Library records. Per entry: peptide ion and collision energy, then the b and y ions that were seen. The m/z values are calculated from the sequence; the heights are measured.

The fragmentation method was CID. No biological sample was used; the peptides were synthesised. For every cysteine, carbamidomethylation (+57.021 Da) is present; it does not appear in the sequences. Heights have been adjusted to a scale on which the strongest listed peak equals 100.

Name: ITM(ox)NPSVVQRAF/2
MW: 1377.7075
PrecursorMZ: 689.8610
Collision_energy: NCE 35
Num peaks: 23
237.1234 2 y2
360.2136 3 y6++
362.1744 5 b3
393.2245 40 y3
452.2560 5 y8++
476.2173 28 b4
509.2774 5 y9++
521.2831 51 y4
571.8030 14 b10++
573.2701 14 b5
582.7952 42 y10++
607.3215 79 b11++
620.3515 89 y5
633.3190 49 y11++
660.3021 9 b6
719.4199 18 y6
759.3705 16 b7
806.4519 7 y7
858.4390 23 b8
903.5047 100 y8
986.4976 19 b9
1017.5476 46 y9
1164.5830 8 y10

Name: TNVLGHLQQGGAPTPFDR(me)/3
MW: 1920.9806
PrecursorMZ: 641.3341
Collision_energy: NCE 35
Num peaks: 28
216.0979 3 b2
274.6450 1 y4++
315.1663 3 b3
373.6952 33 y6++
409.2138 3 y7++
428.2504 2 b4
451.2299 1 y3
496.2696 4 b9++
524.7803 4 b10++
530.2645 5 y10++
548.2827 18 y4
553.2911 9 b11++
588.8096 100 b12++
622.3307 1 b6
649.3304 3 y5
687.8599 6 b14++
735.4148 1 b7
746.3832 80 y6
747.8760 23 y14++
804.4181 12 y15++
817.4203 2 y7
853.9523 8 y16++
863.4734 4 b8
874.4418 4 y8
931.4632 3 y9
991.5320 1 b9
1105.5748 2 b11
1176.6119 19 b12

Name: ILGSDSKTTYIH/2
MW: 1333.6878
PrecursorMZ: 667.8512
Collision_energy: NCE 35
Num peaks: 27
227.1754 7 b2
269.1608 7 y2
284.1969 3 b3
371.2289 4 b4
381.7109 2 y6++
425.2269 4 y7++
432.2242 4 y3
452.2427 2 b9++
482.7404 4 y8++
486.2558 12 b5
526.2563 6 y9++
533.2719 9 y4
554.7671 100 y10++
573.2878 4 b6
590.3164 8 b11++
611.3091 43 y11++
634.3195 16 y5
701.3828 6 b7
762.4145 8 y6
802.4305 5 b8
849.4465 21 y7
903.4782 6 b9
964.4734 15 y8
1051.5055 4 y9
1066.5415 17 b10
1108.5270 49 y10
1179.6256 67 b11

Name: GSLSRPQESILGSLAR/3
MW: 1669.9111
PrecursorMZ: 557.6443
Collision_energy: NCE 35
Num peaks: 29
175.1190 1 y1
246.1561 2 y2
299.6690 3 b6++
308.6925 6 y6++
345.1768 2 b4
359.2401 3 y3
365.2345 2 y7++
428.2196 3 b8++
446.2722 8 y4
471.7356 11 b9++
473.2718 2 y9++
501.2780 4 b5
503.2936 57 y5
528.2776 74 b10++
537.3011 1 y10++
584.8196 100 b11++
585.8275 37 y11++
598.3307 4 b6
613.3304 13 b12++
616.3777 44 y6
656.8464 6 b13++
663.8781 2 y12++
707.3940 12 y13++
713.3884 4 b14++
729.4617 4 y7
748.9070 2 b15++
763.9361 6 y14++
942.4639 2 b9
1055.5480 4 b10

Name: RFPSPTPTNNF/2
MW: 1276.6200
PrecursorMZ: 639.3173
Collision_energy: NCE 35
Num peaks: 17
280.1292 5 y2
304.1768 12 b2
394.1721 2 y3
401.2296 2 b3
488.2616 31 b4
499.7563 3 b9++
556.7778 49 b10++
585.3143 2 b5
592.2725 77 y5
686.3621 100 b6
693.3203 2 y6
790.3730 21 y7
877.4050 2 y8
884.4625 10 b8
974.4578 13 y9
998.5054 14 b9
1112.5483 2 b10

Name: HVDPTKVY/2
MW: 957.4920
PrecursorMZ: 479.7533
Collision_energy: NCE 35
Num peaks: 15
182.0812 19 y1
237.1346 42 b2
281.1496 29 y2
339.6821 10 b6++
352.1616 58 b3
389.2163 100 b7++
409.2445 5 y3
449.2143 2 b4
510.2922 2 y4
550.2620 20 b5
607.3450 55 y5
678.3569 76 b6
722.3719 57 y6
777.4254 8 b7
821.4404 11 y7

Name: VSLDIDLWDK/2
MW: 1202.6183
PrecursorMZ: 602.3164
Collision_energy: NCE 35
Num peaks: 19
187.1077 22 b2
262.1397 8 y2
300.1918 14 b3
395.2107 2 y6++
415.2187 36 b4
448.2191 10 y3
452.7242 2 y7++
509.2662 65 y8++
528.3028 23 b5
552.7822 9 y9++
561.3031 15 y4
643.3297 6 b6
676.3301 33 y5
756.4138 7 b7
789.4141 17 y6
904.4411 42 y7
942.4931 9 b8
1017.5251 100 y8
1057.5200 5 b9

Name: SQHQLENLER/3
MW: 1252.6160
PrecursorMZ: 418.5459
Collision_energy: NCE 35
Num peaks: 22
175.1190 18 y1
209.1264 3 y3++
216.0979 5 b2
241.1113 1 b4++
266.1479 15 y4++
297.6534 14 b5++
304.1616 41 y2
330.6692 11 y5++
353.1568 34 b3
362.1747 51 b6++
387.2112 6 y6++
451.2405 3 y7++
475.7382 11 b8++
481.2154 8 b4
519.7700 16 y8++
531.2885 100 y4
540.2595 2 b9++
583.7993 2 y9++
594.2994 14 b5
660.3311 17 y5
723.3420 10 b6
837.3849 2 b7

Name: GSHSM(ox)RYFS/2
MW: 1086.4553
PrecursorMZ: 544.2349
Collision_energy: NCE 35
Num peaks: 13
253.1183 3 y2
282.1197 6 b3
336.6477 1 b6++
369.1517 5 b4
418.1794 15 b7++
472.2082 67 y7++
491.7136 100 b8++
515.7242 5 y8++
572.2827 4 y4
672.2882 2 b6
719.3181 8 y5
806.3502 28 y6
835.3516 6 b7